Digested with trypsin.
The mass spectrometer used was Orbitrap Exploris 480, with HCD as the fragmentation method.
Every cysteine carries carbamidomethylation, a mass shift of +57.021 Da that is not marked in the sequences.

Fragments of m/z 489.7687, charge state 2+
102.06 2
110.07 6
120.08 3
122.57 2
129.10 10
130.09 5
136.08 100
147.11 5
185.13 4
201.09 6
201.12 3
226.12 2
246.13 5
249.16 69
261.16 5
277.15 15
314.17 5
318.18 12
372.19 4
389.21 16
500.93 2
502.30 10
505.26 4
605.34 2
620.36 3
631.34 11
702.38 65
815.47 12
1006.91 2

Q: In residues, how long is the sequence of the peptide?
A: 9 residues long.

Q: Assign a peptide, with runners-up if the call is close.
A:
#1 YLAELAGNK	firm

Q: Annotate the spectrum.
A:
102.06,E immonium
129.10,y1-H2O
130.09,y1-NH3
136.08,Y immonium
147.11,y1
185.13,int LA
201.09,int AE
249.16,a2
261.16,y2
277.15,b2
314.17,int LAE
318.18,y3
372.19,y4-NH3
389.21,y4
502.30,y5
631.34,y6
702.38,y7
815.47,y8

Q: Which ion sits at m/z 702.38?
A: m/z 702.38 is identified as y7, representing the last 7 residues (AELAGNK), charge 1+.

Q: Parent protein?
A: Enolase (BV898_06676, A0A1W0WVT0, Hypsibius exemplaris), residues 133 to 141.

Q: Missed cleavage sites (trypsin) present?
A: Missed sites: 0.